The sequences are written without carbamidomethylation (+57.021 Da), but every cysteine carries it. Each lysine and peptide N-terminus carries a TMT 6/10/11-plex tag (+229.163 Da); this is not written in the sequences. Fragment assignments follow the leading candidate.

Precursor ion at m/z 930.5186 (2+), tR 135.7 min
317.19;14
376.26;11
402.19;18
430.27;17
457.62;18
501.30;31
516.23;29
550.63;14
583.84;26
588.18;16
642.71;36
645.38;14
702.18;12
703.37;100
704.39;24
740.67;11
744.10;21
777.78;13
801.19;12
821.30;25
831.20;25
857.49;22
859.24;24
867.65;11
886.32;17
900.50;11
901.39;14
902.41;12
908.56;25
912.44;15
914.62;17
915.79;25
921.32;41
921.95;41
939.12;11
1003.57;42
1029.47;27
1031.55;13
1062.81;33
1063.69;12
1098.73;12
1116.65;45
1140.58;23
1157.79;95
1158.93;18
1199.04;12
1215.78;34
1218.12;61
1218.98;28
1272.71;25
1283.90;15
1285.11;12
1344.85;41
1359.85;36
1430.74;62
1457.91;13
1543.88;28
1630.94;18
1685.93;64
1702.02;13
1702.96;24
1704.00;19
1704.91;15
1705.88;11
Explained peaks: 516.23 -> y4, 645.38 -> y5, 857.49 -> y7, 1029.47 -> y9, 1157.79 -> y10, 1272.71 -> y11, 1359.85 -> y12, 1430.74 -> y13, 1543.88 -> y14, 317.19 -> b1, 430.27 -> b2, 501.30 -> b3, 588.18 -> b4, 703.37 -> b5, 1003.57 -> b8, 1116.65 -> b9, 1215.78 -> b10, 1344.85 -> b11, 1457.91 -> b12, 1685.93 -> b14, 1140.58 -> y10-NH3, 914.62 -> b7-H2O, 1098.73 -> b9-H2O, 402.19 -> a2, 921.32 -> prec-H2O++, 704.39 -> b5 iso1, 1158.93 -> y10 iso1
Candidates, best first:
* SIASDQTAIVELLDR (confident, 99%)
Molecular formula: C77[13C]4H139N20[15N]O28
Error: +1.3 ppm
Intensity explained: 56%
Bonds covered: 12 of 14
Source protein: Intraflagellar Transport Protein 72/74 (PAPYR_8455, A0ABQ8UAK9)
Position in protein: 78-92
Organism: Paratrimastix pyriformis
Measured neutral mass: 1859.023 Da

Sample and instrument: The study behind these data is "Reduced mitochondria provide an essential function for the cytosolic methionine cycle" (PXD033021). Origin (species): Paratrimastix pyriformis. Conditions of this sample: material: cells; tmt channels: differential centrifugation subcellular fractions (LOPIT). Proteolysis: trypsin. Mass spectrometer: Orbitrap Fusion. Fragmentation method: CID. Fragments were measured at unit resolution, so match them within 0.5 m/z.